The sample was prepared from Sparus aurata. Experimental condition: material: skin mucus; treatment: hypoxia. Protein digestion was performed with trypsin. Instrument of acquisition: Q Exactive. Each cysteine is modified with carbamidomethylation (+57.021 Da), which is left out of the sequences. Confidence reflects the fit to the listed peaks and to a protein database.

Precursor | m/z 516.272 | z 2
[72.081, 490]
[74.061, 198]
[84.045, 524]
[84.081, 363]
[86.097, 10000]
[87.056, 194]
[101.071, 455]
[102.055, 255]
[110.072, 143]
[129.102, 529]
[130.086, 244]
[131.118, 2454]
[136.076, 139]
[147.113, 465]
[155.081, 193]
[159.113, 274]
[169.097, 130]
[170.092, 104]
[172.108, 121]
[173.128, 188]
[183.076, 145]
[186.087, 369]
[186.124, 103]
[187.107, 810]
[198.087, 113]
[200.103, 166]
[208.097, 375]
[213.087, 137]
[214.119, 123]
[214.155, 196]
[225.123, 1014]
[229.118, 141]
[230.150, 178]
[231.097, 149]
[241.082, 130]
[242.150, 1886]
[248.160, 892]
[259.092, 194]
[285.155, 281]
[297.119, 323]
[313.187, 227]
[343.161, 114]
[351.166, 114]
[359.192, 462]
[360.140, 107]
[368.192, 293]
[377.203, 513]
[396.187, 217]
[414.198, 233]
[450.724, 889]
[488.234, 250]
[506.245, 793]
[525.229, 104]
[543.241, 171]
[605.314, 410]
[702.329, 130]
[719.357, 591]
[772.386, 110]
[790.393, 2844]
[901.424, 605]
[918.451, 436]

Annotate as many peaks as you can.
imm. V 72.081, imm. T 74.061, imm. E-H2O 84.045, imm. K-NH3 84.081, imm. L/I 86.097, imm. N 87.056, imm. Q 101.071, imm. E 102.055, y1-H2O 129.102, y1-NH3 130.086, y1 147.113, int(QA-CO) 172.108, int(AN) 186.087, int(NV-CO) 186.124, int(QA) 200.103, int(ET-H2O) 213.087, int(NV) 214.119, a2 214.155, b2-NH3 225.123, int(VE) 229.118, y2-H2O 230.150, int(ET) 231.097, int(EE-H2O) 241.082, b2 242.150, y2 248.160, int(EE) 259.092, int(ANV) 285.155, b3 313.187, int(NVE) 343.161, y3-H2O 359.192, int(EET) 360.140, y3 377.203, int(ANVE) 414.198, y8-H2O²⁺ 450.724, y4-H2O 488.234, y4 506.245, y5 605.314, y6-NH3 702.329, y6 719.357, y7-H2O 772.386, y7 790.393, y8-NH3 901.424, y8 918.451

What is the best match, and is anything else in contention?
IQANVEETK
Reliability: 99%

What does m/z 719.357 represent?
That peak, m/z 719.357, is y6: the last 6 residues (NVEETK), charge 1+.